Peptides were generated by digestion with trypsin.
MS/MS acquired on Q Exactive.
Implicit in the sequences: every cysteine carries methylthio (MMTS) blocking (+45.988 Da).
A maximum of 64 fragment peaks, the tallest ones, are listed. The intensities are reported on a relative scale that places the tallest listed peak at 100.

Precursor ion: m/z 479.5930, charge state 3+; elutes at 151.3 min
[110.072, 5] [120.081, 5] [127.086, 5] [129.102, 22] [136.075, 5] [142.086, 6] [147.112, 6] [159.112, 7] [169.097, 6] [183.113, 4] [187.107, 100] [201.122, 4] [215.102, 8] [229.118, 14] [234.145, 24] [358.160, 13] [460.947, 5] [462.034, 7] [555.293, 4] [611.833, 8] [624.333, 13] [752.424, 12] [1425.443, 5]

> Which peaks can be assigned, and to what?
147.11: y1 | 234.15: y2 | 624.33: y5 | 752.42: y6 | 555.29: y9 2+ | 611.83: y10 2+ | 215.10: b2 | 129.10: y1-H2O | 187.11: a2 | 183.11: IS-H2O internal | 201.12: IS internal | 229.12: LD internal | 358.16: LDE internal | 136.08: immonium Y

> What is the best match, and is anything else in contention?
1. DVLDELKNYISK, probability 99%

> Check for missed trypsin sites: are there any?
No cut occurred after K7, so the count is 1.

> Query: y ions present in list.
y1, y2, y5, y6, y9 and y10.

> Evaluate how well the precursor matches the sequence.
The m/z should be 479.5926 in theory, so the error is +0.9 ppm.

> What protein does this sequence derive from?
Eukaryotic translation initiation factor 2 subunit alpha (SUI2, P20459), residues 164 to 175.